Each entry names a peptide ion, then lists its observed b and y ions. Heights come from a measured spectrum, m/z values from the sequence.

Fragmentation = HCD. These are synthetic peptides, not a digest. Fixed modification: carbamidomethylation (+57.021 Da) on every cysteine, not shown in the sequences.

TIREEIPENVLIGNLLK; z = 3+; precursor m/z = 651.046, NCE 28
147.113 = 59 "y1"; 186.124 = 56 "b3(2+)"; 187.144 = 27 "y3(2+)"; 215.139 = 16 "b2"; 260.197 = 53 "y2"; 315.166 = 15 "b5(2+)"; 329.218 = 12 "y6(2+)"; 371.240 = 18 "b3"
371.708 = 17 "b6(2+)"; 373.281 = 18 "y3"; 385.760 = 46 "y7(2+)"; 420.235 = 72 "b7(2+)"; 435.295 = 9 "y8(2+)"; 484.756 = 70 "b8(2+)"; 487.324 = 34 "y4"; 500.283 = 10 "b4"
541.777 = 421 "b9(2+)"; 544.345 = 554 "y5"; 591.312 = 703 "b10(2+)"; 605.364 = 313 "y11(2+)"; 629.325 = 195 "b5"; 647.854 = 88 "b11(2+)"; 657.429 = 802 "y6"; 661.906 = 17 "y12(2+)"
704.396 = 16 "b12(2+)"; 742.409 = 999 "b6"; 770.513 = 971 "y7"; 846.470 = 40 "b15(2+)"; 868.999 = 15 "y15(2+)"; 869.582 = 112 "y8"; 968.505 = 182 "b8"; 983.625 = 139 "y9"
1082.548 = 349 "b9"; 1112.667 = 35 "y10"; 1181.616 = 160 "b10"; 1209.720 = 42 "y11"; 1294.700 = 46 "b11"

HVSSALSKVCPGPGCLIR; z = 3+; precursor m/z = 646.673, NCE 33
175.119 = 374 "y1"; 237.135 = 600 "b2"; 435.237 = 179 "y8(2+)"; 455.261 = 47 "b9(2+)"; 482.236 = 55 "b5"; 515.252 = 132 "y9(2+)"; 595.320 = 185 "b6"; 628.834 = 72 "y11(2+)"
672.350 = 49 "y12(2+)"; 682.352 = 145 "b7"; 715.392 = 158 "y6"; 772.413 = 203 "y7"; 810.447 = 63 "b8"; 851.442 = 432 "y16(2+)"; 869.466 = 999 "y8"; 900.977 = 129 "y17(2+)"
1029.497 = 614 "y9"; 1128.565 = 234 "y10"; 1343.692 = 47 "y12"

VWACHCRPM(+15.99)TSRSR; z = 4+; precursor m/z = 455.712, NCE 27
175.119 = 20 "y1"; 286.155 = 78 "b2"; 435.208 = 48 "y10(3+)"; 488.552 = 120 "y11(3+)"; 512.231 = 999 "y12(3+)"; 574.257 = 625 "y13(3+)"; 583.779 = 28 "y9(2+)"; 652.309 = 61 "y10(2+)"
732.324 = 20 "y11(2+)"; 767.843 = 17 "y12(2+)"

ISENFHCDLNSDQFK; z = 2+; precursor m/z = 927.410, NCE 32
147.113 = 745 "y1"; 201.123 = 278 "b2"; 294.181 = 870 "y2"; 422.240 = 398 "y3"; 624.299 = 439 "y5"; 632.275 = 370 "y10(2+)"; 705.809 = 206 "y11(2+)"; 728.336 = 524 "b6"
738.342 = 346 "y6"; 762.830 = 366 "y12(2+)"; 827.352 = 420 "y13(2+)"; 851.426 = 571 "y7"; 870.868 = 670 "y14(2+)"; 966.453 = 589 "y8"; 1003.394 = 270 "b8"; 1116.478 = 232 "b9"
1126.483 = 999 "y9"; 1263.542 = 806 "y10"; 1432.580 = 506 "b12"; 1560.638 = 219 "b13"

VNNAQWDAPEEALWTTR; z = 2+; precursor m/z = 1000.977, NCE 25
214.119 = 89 "b2"; 276.167 = 100 "y2"; 328.162 = 101 "b3"; 377.214 = 272 "y3"; 399.199 = 192 "b4"; 527.257 = 159 "b5"; 563.294 = 226 "y4"; 713.337 = 142 "b6"
747.415 = 80 "y6"; 828.363 = 134 "b7"; 876.457 = 102 "y7"; 894.421 = 239 "y15(2+)"; 899.401 = 185 "b8"; 1102.553 = 999 "y9"; 1173.590 = 623 "y10"; 1288.617 = 730 "y11"
1474.696 = 766 "y12"; 1602.755 = 191 "y13"

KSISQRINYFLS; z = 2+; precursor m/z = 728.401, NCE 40
106.050 = 105 "y1"; 216.134 = 407 "b2"; 219.134 = 516 "y2"; 329.218 = 179 "b3"; 350.709 = 163 "b6(2+)"; 407.251 = 87 "b7(2+)"; 464.272 = 999 "b8(2+)"; 544.309 = 111 "b5"
545.804 = 331 "b9(2+)"; 619.338 = 100 "b10(2+)"; 700.410 = 458 "b6"; 813.494 = 89 "b7"; 912.494 = 87 "y7"; 927.537 = 785 "b8"; 1040.552 = 215 "y8"; 1090.600 = 394 "b9"
1127.584 = 690 "y9"; 1237.669 = 223 "b10"; 1240.668 = 358 "y10"; 1327.700 = 504 "y11"

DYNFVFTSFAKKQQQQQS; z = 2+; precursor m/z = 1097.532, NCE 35
106.050 = 6 "y1"; 279.098 = 353 "b2"; 362.167 = 68 "y3"; 393.140 = 999 "b3"; 490.226 = 31 "y4"; 540.209 = 623 "b4"; 618.284 = 17 "y5"; 639.277 = 153 "b5"
654.339 = 14 "y11(2+)"; 704.863 = 14 "y12(2+)"; 746.343 = 28 "y6"; 778.397 = 57 "y13(2+)"; 786.346 = 35 "b6"; 827.931 = 24 "y14(2+)"; 852.923 = 11 "b14(2+)"; 874.438 = 154 "y7"
887.393 = 18 "b7"; 901.465 = 31 "y15(2+)"; 916.952 = 10 "b15(2+)"; 958.487 = 17 "y16(2+)"; 980.981 = 13 "b16(2+)"; 1002.533 = 89 "y8"; 1040.018 = 9 "y17(2+)"; 1045.010 = 24 "b17(2+)"
1073.570 = 83 "y9"; 1220.638 = 44 "y10"; 1307.670 = 74 "y11"; 1408.718 = 55 "y12"; 1555.786 = 23 "y13"